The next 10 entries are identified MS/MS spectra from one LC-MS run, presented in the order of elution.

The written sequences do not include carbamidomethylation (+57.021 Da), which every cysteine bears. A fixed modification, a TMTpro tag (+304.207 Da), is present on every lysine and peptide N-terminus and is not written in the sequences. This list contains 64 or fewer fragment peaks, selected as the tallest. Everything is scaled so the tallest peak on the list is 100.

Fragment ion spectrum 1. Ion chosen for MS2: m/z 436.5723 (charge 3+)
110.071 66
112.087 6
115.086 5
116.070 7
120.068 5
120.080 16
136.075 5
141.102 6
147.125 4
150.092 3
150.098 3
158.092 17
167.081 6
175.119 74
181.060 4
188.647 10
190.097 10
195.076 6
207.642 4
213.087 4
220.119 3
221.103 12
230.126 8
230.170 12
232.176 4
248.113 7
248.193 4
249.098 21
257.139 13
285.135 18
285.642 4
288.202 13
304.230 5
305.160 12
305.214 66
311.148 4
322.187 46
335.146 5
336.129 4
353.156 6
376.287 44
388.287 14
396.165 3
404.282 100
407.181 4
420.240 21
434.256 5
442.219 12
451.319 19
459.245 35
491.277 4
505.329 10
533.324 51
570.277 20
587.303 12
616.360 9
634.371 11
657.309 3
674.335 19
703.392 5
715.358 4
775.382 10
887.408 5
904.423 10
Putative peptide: VETSQHFR
How sure: confident
Modifications: only the fixed ones; Mass error: -0.3 ppm; Bond coverage: 7 of 7; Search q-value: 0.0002
Peak identities:
y1 175.119
y2 322.187
y3 459.245
y3(2+) 230.126
y4 587.303
y5 674.335
y6 775.382
y7 904.423
b1 404.282
b2 533.324
b3 634.371
y1-NH3 158.092
y2-NH3 305.160
y3-NH3 442.219
y4-NH3 570.277
y4-NH3(2+) 285.642
y5-NH3 657.309
b3-H2O 616.360
b4-H2O 703.392
a1 376.287
a2 505.329
internal HF-CO 257.139
internal HF 285.135
internal SQH-H2O 335.146
internal SQH 353.156
immonium H 110.071
immonium R-NH3 112.087
immonium F 120.080
tag ion 305.214

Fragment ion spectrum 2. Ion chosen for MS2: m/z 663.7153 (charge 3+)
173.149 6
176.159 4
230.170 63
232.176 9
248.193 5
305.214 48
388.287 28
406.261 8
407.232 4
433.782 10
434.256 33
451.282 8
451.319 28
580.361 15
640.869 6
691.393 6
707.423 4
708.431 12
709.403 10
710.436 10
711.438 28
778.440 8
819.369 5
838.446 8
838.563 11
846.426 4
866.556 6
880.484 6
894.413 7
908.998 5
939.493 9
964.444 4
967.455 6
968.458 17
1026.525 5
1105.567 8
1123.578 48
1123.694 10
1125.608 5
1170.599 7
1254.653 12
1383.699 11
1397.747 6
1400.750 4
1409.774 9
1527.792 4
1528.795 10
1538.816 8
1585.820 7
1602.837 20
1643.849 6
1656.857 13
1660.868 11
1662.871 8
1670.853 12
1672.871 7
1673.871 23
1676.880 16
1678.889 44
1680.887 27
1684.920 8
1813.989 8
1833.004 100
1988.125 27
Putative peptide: EKPSTEEEK
How sure: confident
Modifications: only the fixed ones; Mass error: -0.4 ppm; Bond coverage: 8 of 8; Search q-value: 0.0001
Peak identities:
y1 451.319
y2 580.361
y3 709.403
y4 838.446
y5 939.493
y6 1026.525
y7 1123.578
y8(2+) 778.440
b1 434.256
b2 866.556
b2(2+) 433.782
b6(2+) 640.869
b7 1409.774
b8 1538.816
y3-H2O 691.393
y7-H2O 1105.567
a1 406.261
a2 838.563
tag ion 305.214

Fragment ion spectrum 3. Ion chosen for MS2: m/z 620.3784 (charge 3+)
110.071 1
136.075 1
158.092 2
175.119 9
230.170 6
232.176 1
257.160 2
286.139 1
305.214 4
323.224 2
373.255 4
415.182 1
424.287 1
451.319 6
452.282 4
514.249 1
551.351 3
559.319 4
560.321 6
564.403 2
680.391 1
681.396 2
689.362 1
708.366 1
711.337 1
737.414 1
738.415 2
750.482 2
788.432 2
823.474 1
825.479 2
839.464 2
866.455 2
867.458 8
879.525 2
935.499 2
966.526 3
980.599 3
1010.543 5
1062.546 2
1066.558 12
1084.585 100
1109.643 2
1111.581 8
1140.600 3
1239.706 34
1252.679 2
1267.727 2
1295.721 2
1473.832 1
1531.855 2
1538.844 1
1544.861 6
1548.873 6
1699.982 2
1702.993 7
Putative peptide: KQDEWIK
How sure: probable
Modifications: only the fixed ones; Mass error: -0.0 ppm; Bond coverage: 4 of 6; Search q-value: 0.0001
Peak identities:
y1 451.319
y2 564.403
y3 750.482
y4 879.525
b3 980.599
b4 1109.643
b5 1295.721
b2-H2O(2+) 424.287
a5 1267.727
tag ion 305.214
Probably co-isolated: FVEGEVVR (2+), giving y1 175.119, y3 373.255, b2 551.351, y5 559.319, b3 680.391, b4 737.414, b5 866.455

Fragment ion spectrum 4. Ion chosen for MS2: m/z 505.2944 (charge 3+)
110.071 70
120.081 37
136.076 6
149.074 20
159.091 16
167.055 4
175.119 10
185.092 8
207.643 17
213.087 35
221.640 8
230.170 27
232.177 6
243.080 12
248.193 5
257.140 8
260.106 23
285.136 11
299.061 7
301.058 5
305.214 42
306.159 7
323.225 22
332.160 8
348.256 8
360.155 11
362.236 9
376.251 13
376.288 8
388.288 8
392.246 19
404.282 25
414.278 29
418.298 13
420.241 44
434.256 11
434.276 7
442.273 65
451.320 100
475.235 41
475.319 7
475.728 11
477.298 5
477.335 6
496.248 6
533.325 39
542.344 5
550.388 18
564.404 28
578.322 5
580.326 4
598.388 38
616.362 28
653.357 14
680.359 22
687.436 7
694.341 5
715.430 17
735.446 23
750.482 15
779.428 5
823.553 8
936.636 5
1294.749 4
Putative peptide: DIM(+15.99)VHFK
How sure: confident
Modifications: oxidation on M3; Mass error: -0.4 ppm; Bond coverage: 6 of 6; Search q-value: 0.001
Peak identities:
y1 451.320
y2 598.388
y3 735.446
b1 420.241
b2 533.325
b3 680.359
b4 779.428
b3-CH4SO 616.362
b4-CH4SO 715.430
a1 392.246
immonium H 110.071
immonium F 120.081
tag ion 305.214

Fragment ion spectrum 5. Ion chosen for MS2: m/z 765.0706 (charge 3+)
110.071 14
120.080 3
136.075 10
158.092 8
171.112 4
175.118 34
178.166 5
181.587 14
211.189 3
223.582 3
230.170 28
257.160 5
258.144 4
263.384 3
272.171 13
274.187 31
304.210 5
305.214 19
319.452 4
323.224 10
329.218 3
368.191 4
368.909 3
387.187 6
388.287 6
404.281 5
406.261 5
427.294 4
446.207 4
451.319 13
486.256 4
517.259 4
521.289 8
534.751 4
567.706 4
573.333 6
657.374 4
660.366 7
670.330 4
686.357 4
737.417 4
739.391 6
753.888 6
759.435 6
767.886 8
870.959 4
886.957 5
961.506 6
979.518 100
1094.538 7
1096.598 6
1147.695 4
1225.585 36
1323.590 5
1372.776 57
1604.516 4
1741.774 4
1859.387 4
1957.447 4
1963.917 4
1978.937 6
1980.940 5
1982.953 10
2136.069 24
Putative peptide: TDKDMDGYVSGLEVR
How sure: confident
Modifications: only the fixed ones; Mass error: -0.8 ppm; Bond coverage: 11 of 14; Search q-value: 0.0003
Peak identities:
y1 175.118
y2 274.187
y5 573.333
y6 660.366
y7 759.435
y9 979.518
y10 1094.538
y11 1225.585
y13(2+) 886.957
b1 406.261
b2 521.289
b7(2+) 686.357
b8(2+) 767.886
y1-NH3 158.092
y2-NH3 257.160
y9-H2O 961.506
y12-NH3 1323.590
internal GL 171.112
internal SGL 258.144
internal SGLE 387.187
immonium Y 136.075
tag ion 305.214

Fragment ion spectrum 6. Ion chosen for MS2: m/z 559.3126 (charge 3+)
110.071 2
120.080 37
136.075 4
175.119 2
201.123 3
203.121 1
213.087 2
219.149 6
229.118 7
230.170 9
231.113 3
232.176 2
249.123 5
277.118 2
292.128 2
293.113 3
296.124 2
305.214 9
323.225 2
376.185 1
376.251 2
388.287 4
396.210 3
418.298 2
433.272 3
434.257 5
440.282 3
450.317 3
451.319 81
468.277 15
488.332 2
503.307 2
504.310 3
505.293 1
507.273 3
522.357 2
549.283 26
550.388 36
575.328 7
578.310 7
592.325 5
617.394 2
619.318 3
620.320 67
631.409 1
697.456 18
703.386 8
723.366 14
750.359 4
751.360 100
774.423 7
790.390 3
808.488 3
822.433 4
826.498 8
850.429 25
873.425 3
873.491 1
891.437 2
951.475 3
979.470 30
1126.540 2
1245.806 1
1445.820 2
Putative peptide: EDAMVEFVK
How sure: confident
Modifications: only the fixed ones; Mass error: +0.7 ppm; Bond coverage: 8 of 8; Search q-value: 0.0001
Peak identities:
y1 451.319
y2 550.388
y3 697.456
y4 826.498
b1 434.257
b2 549.283
b3 620.320
b4 751.360
b5 850.429
b6 979.470
b7 1126.540
y4-H2O 808.488
a3 592.325
a4 723.366
a5 822.433
a6 951.475
internal VE-CO 201.123
internal VE 229.118
internal EF-CO 249.123
internal EF 277.118
internal VEF 376.185
immonium F 120.080
tag ion 305.214

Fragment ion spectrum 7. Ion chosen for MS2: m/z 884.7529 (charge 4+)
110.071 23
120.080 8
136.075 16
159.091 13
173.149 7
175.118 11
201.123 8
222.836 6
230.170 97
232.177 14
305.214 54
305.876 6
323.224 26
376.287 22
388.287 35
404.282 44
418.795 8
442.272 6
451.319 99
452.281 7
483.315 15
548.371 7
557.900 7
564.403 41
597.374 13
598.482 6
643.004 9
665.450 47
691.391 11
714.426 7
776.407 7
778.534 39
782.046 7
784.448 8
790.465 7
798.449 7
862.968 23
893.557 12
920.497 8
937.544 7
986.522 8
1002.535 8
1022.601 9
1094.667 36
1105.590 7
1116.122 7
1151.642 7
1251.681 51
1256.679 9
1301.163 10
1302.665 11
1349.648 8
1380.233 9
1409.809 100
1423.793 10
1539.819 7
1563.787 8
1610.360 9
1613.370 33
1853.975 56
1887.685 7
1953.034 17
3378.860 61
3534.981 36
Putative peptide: VKEEVTDWEEVKEEDLTIK
How sure: confident
Modifications: only the fixed ones; Mass error: +0.3 ppm; Bond coverage: 17 of 18; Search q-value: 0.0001
Peak identities:
y1 451.319
y2 564.403
y3 665.450
y4 778.534
y5 893.557
y6 1022.601
y7 1151.642
b1 404.282
b2(2+) 418.795
b3(2+) 483.315
b4 1094.667
b5(2+) 597.374
b7 1409.809
b8(2+) 798.449
b9(2+) 862.968
b10 1853.975
b11 1953.034
a1 376.287
internal VT 201.123
internal KEE 691.391
internal KEEV 790.465
immonium W 159.091
tag ion 305.214

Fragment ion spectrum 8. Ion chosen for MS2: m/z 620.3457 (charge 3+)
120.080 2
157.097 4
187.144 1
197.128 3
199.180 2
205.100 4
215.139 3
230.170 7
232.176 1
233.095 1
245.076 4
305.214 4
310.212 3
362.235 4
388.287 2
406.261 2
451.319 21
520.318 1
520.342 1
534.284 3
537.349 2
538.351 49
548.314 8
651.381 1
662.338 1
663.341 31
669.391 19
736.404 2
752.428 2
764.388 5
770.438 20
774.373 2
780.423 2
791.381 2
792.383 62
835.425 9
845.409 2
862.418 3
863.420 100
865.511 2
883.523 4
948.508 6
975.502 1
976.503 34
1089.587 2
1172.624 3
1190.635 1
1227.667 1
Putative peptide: GWDEALLTMSK
How sure: confident
Modifications: only the fixed ones; Mass error: -0.2 ppm; Bond coverage: 10 of 10; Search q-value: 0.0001
Peak identities:
y1 451.319
y2 538.351
y3 669.391
y4 770.438
y5 883.523
b1 362.235
b2 548.314
b3 663.341
b4 792.383
b5 863.420
b6 976.503
b7 1089.587
b8 1190.635
y2-H2O 520.342
y3-H2O 651.381
y4-H2O 752.428
y5-H2O 865.511
b4-H2O 774.373
b5-H2O 845.409
b8-H2O 1172.624
a2 520.318
a4 764.388
a5 835.425
a6 948.508
internal LT-CO 187.144
internal LT-H2O 197.128
internal TM-CO 205.100
internal LT 215.139
internal TM 233.095
internal DE 245.076
tag ion 305.214

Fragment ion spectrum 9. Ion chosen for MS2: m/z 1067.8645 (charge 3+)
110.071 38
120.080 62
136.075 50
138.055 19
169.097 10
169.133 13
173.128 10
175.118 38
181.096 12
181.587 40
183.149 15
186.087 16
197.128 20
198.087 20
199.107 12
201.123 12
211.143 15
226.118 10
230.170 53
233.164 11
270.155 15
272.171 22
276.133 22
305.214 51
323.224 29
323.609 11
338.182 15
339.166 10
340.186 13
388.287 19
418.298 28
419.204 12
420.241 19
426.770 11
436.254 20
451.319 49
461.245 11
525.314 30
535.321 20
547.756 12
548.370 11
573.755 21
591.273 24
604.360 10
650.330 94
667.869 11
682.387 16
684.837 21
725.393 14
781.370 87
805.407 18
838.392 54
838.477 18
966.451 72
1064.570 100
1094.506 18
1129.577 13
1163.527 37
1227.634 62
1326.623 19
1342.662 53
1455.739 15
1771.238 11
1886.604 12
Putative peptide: DTEMGQQSLLFQIDYPEIAEGIM(+15.99)PR
How sure: probable
Modifications: oxidation on M23; Mass error: +0.7 ppm; Bond coverage: 9 of 24; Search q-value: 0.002
Peak identities:
y1 175.118
y2 272.171
y3 419.204
b1 420.241
b3 650.330
b4 781.370
b5 838.392
b6 966.451
b7 1094.506
y5-CH4SO 525.314
y7-CH4SO 725.393
y8-CH4SO 838.477
y10-CH4SO 1064.570
y11-CH4SO 1227.634
y12-CH4SO 1342.662
y13-CH4SO 1455.739
b8-H2O 1163.527
internal PEI 340.186
immonium F 120.080
immonium Y 136.075
tag ion 305.214

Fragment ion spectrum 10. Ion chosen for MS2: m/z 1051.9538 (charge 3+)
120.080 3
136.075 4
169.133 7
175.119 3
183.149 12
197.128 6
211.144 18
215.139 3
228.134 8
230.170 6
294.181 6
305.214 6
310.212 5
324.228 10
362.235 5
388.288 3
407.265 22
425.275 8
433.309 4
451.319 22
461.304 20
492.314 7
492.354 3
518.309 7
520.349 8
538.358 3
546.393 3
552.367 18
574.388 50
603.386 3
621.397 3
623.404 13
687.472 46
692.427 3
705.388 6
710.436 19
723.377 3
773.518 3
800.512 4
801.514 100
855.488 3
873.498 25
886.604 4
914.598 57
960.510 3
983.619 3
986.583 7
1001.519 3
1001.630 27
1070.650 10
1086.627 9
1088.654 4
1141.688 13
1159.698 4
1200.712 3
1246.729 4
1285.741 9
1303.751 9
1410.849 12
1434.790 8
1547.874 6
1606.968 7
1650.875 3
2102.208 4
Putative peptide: GVILNISSASGMLPVPLLTIYSATK
How sure: confident
Modifications: only the fixed ones; Mass error: +0.5 ppm; Bond coverage: 21 of 24; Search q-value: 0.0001
Peak identities:
y1 451.319
y2 552.367
y3 623.404
y4 710.436
y5 873.498
y6 986.583
y8 1200.712
y10 1410.849
y12 1606.968
b1 362.235
b2 461.304
b3 574.388
b4 687.472
b5 801.514
b6 914.598
b7 1001.630
b8 1088.654
b9 1159.698
b10 1246.729
b11 1303.751
b12 1434.790
b13 1547.874
y4-H2O 692.427
y5-H2O 855.488
b7-H2O 983.619
b8-H2O 1070.650
b9-H2O 1141.688
b11-H2O 1285.741
a2 433.309
a3 546.393
a5 773.518
a6 886.604
internal PV-CO 169.133
internal LP-CO 183.149
internal PV 197.128
internal LP 211.144
internal LT 215.139
internal LN 228.134
internal PVP 294.181
internal LPV 310.212
internal PLL 324.228
internal LPVP 407.265
internal PLLT 425.275
internal PVPLL 520.349
internal PLLTI 538.358
internal PVPLLT 621.397
immonium Y 136.075
tag ion 305.214

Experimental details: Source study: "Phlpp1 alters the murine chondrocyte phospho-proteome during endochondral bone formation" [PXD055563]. The biological source of the sample is Mus musculus. The sample: material: chondrocytes; extract: total protein (unenriched); fraction: 10. The digestion used trypsin. Instrument of acquisition: Orbitrap Fusion Lumos.